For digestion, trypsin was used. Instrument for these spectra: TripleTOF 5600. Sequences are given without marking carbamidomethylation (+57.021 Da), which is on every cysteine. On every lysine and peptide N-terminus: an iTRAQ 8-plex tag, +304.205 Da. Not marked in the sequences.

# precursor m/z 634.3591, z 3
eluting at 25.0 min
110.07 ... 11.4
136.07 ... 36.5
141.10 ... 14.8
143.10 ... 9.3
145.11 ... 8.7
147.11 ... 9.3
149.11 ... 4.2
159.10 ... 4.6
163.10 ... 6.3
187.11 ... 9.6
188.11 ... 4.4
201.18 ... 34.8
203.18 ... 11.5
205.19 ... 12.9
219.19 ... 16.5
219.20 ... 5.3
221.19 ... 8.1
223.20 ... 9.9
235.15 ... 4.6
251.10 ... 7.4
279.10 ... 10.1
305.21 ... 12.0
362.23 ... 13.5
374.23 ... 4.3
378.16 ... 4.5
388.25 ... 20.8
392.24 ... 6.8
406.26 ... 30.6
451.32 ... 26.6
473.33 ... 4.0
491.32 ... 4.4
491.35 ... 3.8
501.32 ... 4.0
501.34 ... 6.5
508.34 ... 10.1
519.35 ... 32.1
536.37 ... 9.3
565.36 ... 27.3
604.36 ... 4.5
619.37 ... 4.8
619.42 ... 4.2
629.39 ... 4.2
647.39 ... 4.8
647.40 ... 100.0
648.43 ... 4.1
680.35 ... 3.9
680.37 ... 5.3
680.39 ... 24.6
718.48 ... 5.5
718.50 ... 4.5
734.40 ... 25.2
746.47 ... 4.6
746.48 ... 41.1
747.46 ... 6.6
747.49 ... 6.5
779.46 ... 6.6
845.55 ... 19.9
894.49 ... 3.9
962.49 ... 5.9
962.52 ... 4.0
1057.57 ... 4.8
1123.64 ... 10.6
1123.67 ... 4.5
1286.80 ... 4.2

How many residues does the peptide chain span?
It has 12 residues.

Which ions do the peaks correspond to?
y1	451.32
y2	508.34
y3	565.36
b1	406.26
b2	519.35
b3	647.40
b4	746.47
b5	845.55
b7	1123.64
b2-H2O	501.34
b3-H2O	629.39
a2	491.35
a4	718.48
internal-YD-CO	251.10
internal-YD	279.10
internal-VYD	378.16
immonium Y	136.07

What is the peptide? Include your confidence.
#1 TLQVVYDVNGGK (confident)

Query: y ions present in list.
y1, y2 and y3.